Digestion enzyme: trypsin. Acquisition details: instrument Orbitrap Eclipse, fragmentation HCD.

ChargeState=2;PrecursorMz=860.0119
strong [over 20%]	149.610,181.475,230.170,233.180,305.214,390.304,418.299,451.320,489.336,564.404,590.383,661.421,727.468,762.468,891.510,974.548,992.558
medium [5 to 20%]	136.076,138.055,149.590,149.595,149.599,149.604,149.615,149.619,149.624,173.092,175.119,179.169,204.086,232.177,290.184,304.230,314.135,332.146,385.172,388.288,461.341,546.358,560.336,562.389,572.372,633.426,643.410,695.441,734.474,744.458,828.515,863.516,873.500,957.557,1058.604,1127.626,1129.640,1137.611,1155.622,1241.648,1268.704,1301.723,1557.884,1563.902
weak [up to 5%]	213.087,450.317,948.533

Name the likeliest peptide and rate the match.
[TMTpro]-LATATETYIK[TMTpro] [confident]

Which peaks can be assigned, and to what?
136.076 immonium Y, 173.092 internal-AT, 305.214 cleaved tag, 314.135 internal-TET-H2O, 332.146 internal-TET, 390.304 a1+, 418.299 b1+, 451.320 y1+, 461.341 a2+, 489.336 b2+, 562.389 a3+, 564.404 y2+, 572.372 b3-H2O+, 590.383 b3+, 633.426 a4+, 643.410 b4-H2O+, 661.421 b4+, 727.468 y3+, 734.474 a5+, 744.458 b5-H2O+, 762.468 b5+, 828.515 y4+, 863.516 a6+, 873.500 b6-H2O+, 891.510 b6+, 957.557 y5+, 974.548 b7-H2O+, 992.558 b7+, 1058.604 y6+, 1127.626 a8+, 1129.640 y7+, 1137.611 b8-H2O+, 1155.622 b8+, 1268.704 b9+, 1301.723 y9+

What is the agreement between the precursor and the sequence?
The calculated m/z is 860.0128, so the error is -1.1 ppm.

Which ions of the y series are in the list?
y1, y2, y3, y4, y5, y6, y7 and y9.